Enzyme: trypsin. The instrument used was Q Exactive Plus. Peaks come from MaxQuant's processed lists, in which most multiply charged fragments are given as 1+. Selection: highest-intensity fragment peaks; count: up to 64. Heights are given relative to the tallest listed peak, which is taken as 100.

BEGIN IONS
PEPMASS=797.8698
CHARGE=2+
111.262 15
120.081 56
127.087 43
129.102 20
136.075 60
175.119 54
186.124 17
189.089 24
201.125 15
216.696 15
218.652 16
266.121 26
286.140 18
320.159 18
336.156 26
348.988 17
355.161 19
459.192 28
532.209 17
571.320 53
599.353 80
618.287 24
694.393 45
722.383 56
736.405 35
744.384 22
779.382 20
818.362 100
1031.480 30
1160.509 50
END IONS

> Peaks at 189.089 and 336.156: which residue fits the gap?
The residue matching the gap of 147.067 is phenylalanine (F), residue mass 147.068.

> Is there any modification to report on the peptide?
No reportable modification.

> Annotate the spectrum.
- y_1, 175.119
- y_6, 618.287
- y_8, 818.362
- y_10, 1031.480
- y_11, 1160.509
- b_2, 189.089
- b_3, 336.156
- immonium F, 120.081

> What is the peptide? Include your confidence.
TSFVENVAEGADAER, near certain

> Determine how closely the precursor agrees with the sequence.
-1.3 ppm, based on a calculated m/z of 797.8708.

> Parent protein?
BMP family ABC transporter substrate-binding protein (CAZ10_15935, A0A0C7CUP5), residues 71 to 85 (other genes whose proteins hold it: 6).

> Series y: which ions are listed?
y1, y6, y8, y10 and y11.